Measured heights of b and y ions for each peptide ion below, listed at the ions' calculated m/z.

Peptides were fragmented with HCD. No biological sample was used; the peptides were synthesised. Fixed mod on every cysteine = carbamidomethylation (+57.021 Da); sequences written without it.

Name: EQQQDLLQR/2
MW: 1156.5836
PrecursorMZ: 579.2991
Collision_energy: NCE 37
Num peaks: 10
175.119 64 y1
258.108 18 b2
303.178 75 y2
386.167 3 b3
416.262 81 y3
529.346 100 y4
644.373 91 y5
772.431 74 y6
900.490 65 y7
1028.548 1 y8

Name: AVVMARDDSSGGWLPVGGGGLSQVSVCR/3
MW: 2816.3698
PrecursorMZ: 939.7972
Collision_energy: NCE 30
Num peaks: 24
171.113 16 b2
175.119 23 y1
270.181 8 b3
335.150 14 y2
521.250 26 y4
573.764 10 b12²⁺
620.318 12 y5
638.327 15 y13²⁺
666.804 25 b13²⁺
686.854 95 y14²⁺
743.387 26 b7
743.396 26 y15²⁺
748.377 22 y6
835.409 25 y7
935.449 19 b20²⁺
1062.536 15 y10
1119.557 24 y11
1146.521 41 b12
1176.579 65 y12
1275.647 18 y13
1332.600 41 b13
1372.700 100 y14
1373.674 82 y27²⁺
1445.684 80 b14

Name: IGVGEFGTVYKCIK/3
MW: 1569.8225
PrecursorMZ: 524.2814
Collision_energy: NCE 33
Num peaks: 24
147.113 24 y1
171.113 30 b2
260.197 12 y2
270.181 4 b3
405.731 3 y6²⁺
420.228 16 y3
456.245 8 b5
456.255 8 y7²⁺
484.765 17 y8²⁺
548.323 15 y4
558.299 51 y9²⁺
622.821 14 y10²⁺
651.332 100 y11²⁺
700.866 27 y12²⁺
711.386 39 y5
712.866 2 b13²⁺
729.376 97 y13²⁺
810.454 20 y6
911.502 15 y7
968.523 43 y8
1115.592 26 y9
1244.634 3 y10
1301.656 10 y11
1311.640 2 b12

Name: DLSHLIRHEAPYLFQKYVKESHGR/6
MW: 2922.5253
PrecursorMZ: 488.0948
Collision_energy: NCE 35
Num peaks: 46
175.119 44 y1
185.103 17 y3²⁺
227.108 2 b4²⁺
228.619 27 y4²⁺
229.118 22 b2
232.140 30 y2
293.141 5 y5²⁺
324.851 2 b8³⁺
325.838 6 y8³⁺
357.188 38 y6²⁺
367.865 15 b9³⁺
368.537 9 y9³⁺
369.199 24 y3
391.544 12 b10³⁺
406.722 22 y7²⁺
418.243 9 b7²⁺
423.895 2 b11³⁺
453.209 7 b4
456.231 53 y4
460.246 47 y11³⁺
486.772 30 b8²⁺
488.254 100 y8²⁺
497.940 31 y12³⁺
551.294 62 b9²⁺
552.295 86 y13³⁺
552.301 86 y9²⁺
566.293 8 b5
584.646 32 y14³⁺
585.274 48 y5
586.812 76 b10²⁺
608.325 26 y15³⁺
616.331 24 y10²⁺
635.339 12 b11²⁺
650.351 5 b16³⁺
689.865 45 y11²⁺
713.369 38 y6
716.870 14 b12²⁺
746.407 28 y12²⁺
773.412 3 b13²⁺
812.437 17 y7
827.939 13 y13²⁺
835.478 4 b7
876.465 4 y14²⁺
975.501 17 y8
976.505 8 y16²⁺
1103.596 5 y9

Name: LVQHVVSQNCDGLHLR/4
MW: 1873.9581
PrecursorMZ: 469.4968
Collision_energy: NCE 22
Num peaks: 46
175.119 5 y1
213.135 5 y3²⁺
213.160 38 b2
239.642 2 b4²⁺
269.677 1 y4²⁺
288.203 6 y2
289.176 12 b5²⁺
290.813 1 y7³⁺
298.187 17 y5²⁺
328.828 1 y8³⁺
338.711 12 b6²⁺
341.218 2 b3
355.701 4 y6²⁺
371.514 4 y9³⁺
382.227 6 b7²⁺
400.524 13 y10³⁺
425.262 12 y3
433.547 3 y11³⁺
435.716 18 y7²⁺
446.256 5 b8²⁺
466.570 2 y12³⁺
478.277 14 b4
492.738 46 y8²⁺
503.277 3 b9²⁺
512.256 19 y13³⁺
538.346 2 y4
554.943 93 y14³⁺
556.767 14 y9²⁺
577.346 28 b5
583.293 4 b10²⁺
587.965 100 y15³⁺
595.367 10 y5
600.283 93 y10²⁺
640.806 3 b11²⁺
649.817 24 y11²⁺
669.317 1 b12²⁺
676.414 11 b6
699.351 11 y12²⁺
710.394 10 y6
763.446 3 b7
767.881 6 y13²⁺
794.388 1 b14²⁺
870.425 3 y7
891.505 1 b8
984.468 3 y8
1005.548 1 b9

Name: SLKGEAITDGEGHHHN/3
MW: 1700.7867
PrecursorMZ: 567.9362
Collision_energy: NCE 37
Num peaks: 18
133.061 30 y1
201.123 25 b2
270.120 90 y2
272.622 8 y4²⁺
301.133 8 y5²⁺
394.165 35 y7²⁺
407.179 100 y3
502.202 24 y9²⁺
515.282 21 b5
544.237 24 y4
586.320 84 b6
601.259 52 y5
687.295 10 y13²⁺
699.404 20 b7
751.343 7 y14²⁺
787.323 77 y7
902.350 55 y8
1003.398 77 y9

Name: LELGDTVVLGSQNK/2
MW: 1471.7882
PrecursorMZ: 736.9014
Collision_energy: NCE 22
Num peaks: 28
147.113 5 y1
243.134 100 b2
261.156 9 y2
356.218 23 b3
389.214 7 y3
413.239 7 b4
476.246 22 y4
528.266 18 b5
533.268 90 y5
559.296 1 y11²⁺
615.838 92 y12²⁺
629.314 18 b6
646.352 73 y6
680.359 11 y13²⁺
728.383 55 b7
745.420 88 y7
827.451 32 b8
844.489 33 y8
940.535 22 b9
945.536 31 y9
997.556 6 b10
1060.563 20 y10
1084.589 4 b11
1117.585 70 y11
1212.647 4 b12
1230.669 70 y12
1326.690 2 b13
1359.711 3 y13

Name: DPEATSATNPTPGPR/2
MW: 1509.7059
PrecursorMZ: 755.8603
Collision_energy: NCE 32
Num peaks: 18
175.119 8 y1
213.087 31 b2
272.172 6 y2
342.130 87 b3
413.167 48 b4
426.246 47 y4
514.214 29 b5
601.246 6 b6
624.346 85 y6
672.284 12 b7
698.347 9 y14²⁺
738.389 37 y7
839.437 69 y8
910.474 41 y9
997.506 81 y10
1098.554 100 y11
1169.591 55 y12
1298.634 13 y13

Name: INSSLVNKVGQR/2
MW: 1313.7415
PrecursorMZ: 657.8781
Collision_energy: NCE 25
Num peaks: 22
175.119 21 y1
228.134 39 b2
315.166 16 b3
360.199 49 y3
402.198 15 b4
457.283 9 y8²⁺
459.267 29 y4
500.799 23 y9²⁺
515.282 15 b5
544.315 92 y10²⁺
587.362 17 y5
601.336 100 y11²⁺
614.351 5 b6
701.405 77 y6
800.474 67 y7
856.489 6 b8
913.558 30 y8
955.557 18 b9
1000.590 18 y9
1087.622 59 y10
1140.637 7 b11
1201.665 7 y11